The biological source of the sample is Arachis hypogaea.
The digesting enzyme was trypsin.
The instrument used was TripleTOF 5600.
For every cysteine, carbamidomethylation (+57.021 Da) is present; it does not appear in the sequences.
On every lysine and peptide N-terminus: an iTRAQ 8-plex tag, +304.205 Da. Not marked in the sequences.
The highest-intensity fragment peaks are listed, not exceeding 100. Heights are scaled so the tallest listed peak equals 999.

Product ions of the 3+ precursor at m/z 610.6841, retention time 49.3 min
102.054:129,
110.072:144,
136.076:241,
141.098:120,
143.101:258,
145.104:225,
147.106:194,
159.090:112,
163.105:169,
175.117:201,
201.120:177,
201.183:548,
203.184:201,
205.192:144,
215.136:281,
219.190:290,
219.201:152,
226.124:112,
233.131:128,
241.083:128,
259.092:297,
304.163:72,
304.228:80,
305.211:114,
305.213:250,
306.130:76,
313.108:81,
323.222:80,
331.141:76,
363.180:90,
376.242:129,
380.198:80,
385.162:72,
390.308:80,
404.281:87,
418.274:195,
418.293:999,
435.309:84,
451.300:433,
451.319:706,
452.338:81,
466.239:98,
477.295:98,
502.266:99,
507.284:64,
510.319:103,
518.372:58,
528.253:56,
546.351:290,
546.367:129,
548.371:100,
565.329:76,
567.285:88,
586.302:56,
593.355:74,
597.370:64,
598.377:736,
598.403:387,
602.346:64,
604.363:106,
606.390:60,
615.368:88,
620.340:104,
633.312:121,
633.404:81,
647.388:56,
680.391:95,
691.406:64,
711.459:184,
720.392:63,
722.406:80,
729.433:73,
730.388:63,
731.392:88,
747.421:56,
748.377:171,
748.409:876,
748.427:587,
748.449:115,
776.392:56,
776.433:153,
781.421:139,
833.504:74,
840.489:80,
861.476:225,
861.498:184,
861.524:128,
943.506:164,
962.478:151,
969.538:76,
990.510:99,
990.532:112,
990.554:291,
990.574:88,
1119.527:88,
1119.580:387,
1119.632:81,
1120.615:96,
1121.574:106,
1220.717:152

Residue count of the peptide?
It contains 10 residues.

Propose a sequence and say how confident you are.
IQSDLEELFK, probability 0.99

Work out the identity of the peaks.
102.054 [imm. E]; 305.211 [tag ion]; 390.308 [a1]; 418.293 [b1]; 451.319 [y1]; 546.351 [b2]; 598.377 [y2]; 615.368 [b3-H2O]; 711.459 [y3]; 730.388 [b4-H2O]; 731.392 [b4-NH3]; 748.409 [b4]; 861.498 [b5]; 969.538 [y5]; 990.532 [b6]; 1119.580 [b7]

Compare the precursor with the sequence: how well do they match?
m/z calculated: 610.6871. Resulting error: -5.0 ppm.

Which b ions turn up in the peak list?
b1, b2, b4, b5, b6 and b7.

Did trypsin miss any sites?
No missed cleavages.

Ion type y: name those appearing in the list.
y1, y2, y3 and y5.